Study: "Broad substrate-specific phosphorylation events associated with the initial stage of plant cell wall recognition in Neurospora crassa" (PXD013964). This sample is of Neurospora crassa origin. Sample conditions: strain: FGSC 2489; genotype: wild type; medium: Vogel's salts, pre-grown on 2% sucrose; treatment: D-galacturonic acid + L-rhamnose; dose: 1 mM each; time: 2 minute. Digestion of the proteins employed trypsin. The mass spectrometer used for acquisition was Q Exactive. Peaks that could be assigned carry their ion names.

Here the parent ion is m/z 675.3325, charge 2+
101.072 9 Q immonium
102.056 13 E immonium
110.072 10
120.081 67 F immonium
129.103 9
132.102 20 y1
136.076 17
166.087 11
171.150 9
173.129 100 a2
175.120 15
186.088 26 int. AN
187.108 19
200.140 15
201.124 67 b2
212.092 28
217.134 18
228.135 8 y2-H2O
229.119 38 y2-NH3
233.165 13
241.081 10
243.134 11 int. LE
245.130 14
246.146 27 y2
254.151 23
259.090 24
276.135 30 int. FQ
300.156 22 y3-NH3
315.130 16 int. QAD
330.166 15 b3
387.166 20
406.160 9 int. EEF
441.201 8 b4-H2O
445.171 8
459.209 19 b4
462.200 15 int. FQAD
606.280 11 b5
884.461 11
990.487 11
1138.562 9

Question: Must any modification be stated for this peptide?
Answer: No, none.

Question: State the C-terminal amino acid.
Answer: Residue: leucine or isoleucine (L/I).

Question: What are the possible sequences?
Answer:
#1 SLEEFQADIANI: 99%

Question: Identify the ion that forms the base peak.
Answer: Peak m/z 173.129 -> a2: the first 2 residues (SL), charge 1+, minus CO.

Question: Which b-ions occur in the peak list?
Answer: b2, b3, b4 and b5.

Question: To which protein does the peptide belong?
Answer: Tropomyosin (tpm, V5ILA3), residues 150 to 161.

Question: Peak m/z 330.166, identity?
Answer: The signal at m/z 330.166 is annotated b3: the first 3 residues (SLE), charge 1+.